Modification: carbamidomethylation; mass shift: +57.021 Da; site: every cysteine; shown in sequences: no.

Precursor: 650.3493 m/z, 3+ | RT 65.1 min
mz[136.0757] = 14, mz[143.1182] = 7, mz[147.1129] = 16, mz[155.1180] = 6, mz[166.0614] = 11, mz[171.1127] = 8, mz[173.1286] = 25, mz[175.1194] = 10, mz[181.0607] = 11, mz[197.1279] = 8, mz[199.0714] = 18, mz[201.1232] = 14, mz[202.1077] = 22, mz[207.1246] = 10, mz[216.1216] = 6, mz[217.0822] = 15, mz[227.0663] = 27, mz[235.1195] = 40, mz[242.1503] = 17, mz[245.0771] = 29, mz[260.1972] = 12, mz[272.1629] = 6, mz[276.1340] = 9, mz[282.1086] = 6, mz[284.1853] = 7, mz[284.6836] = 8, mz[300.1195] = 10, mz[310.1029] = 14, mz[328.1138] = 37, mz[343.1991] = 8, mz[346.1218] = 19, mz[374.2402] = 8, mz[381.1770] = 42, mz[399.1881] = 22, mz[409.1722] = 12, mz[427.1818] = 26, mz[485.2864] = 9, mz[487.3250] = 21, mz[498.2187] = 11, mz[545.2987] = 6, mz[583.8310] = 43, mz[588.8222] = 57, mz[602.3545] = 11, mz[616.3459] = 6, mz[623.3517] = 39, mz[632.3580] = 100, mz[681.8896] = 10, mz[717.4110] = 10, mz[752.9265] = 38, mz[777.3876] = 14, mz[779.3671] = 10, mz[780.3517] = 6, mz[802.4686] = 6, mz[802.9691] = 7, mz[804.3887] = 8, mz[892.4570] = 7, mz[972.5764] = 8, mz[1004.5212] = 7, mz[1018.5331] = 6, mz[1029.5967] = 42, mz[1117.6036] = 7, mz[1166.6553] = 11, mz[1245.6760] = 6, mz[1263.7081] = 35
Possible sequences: {"EDTVAAVPHGGTLVDLNLK": "99%"}
PTMs: none
Precursor error: -0.2 ppm
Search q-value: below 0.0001
Taxon: Ectocarpus siliculosus
Precursor neutral mass: 1948.026 Da
Order taken from the database: E1-D2, G11-V14
Fragment assignments: 143.1182 internal VA-28, 147.1129 y1, 171.1127 internal VA, 173.1286 internal TV-28, 197.1279 internal VP, 201.1232 internal TV, 207.1246 internal PH-28, 217.0822 a2, 227.0663 b2-18, 235.1195 internal PH, 242.1503 internal VAA, 245.0771 b2, 260.1972 y2, 272.1629 internal TVA, 328.1138 b3-18, 343.1991 internal TVAA, 346.1218 b3, 374.2402 y3, 427.1818 b4-18, 487.3250 y4, 498.2187 b5-18, 583.8310 y11(2+), 602.3545 y5, 623.3517 y12-18(2+), 632.3580 y12(2+), 681.8896 y13(2+), 717.4110 y14(2+), 752.9265 y15(2+), 802.4686 y16(2+), 802.9691 y16(2+) isotope, 972.5764 y9, 1029.5967 y10, 1166.6553 y11, 1263.7081 y12

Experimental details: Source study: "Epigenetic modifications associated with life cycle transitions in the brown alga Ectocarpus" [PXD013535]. Species of origin: Ectocarpus siliculosus. The sample: strain: Ec32; material: histones from isolated nuclei; extract: acid-extracted histones, SDS-PAGE gel band, protease digest. Proteins were subjected to digestion with trypsin. Fragmentation was carried out by HCD, with Q Exactive HF-X as the instrument.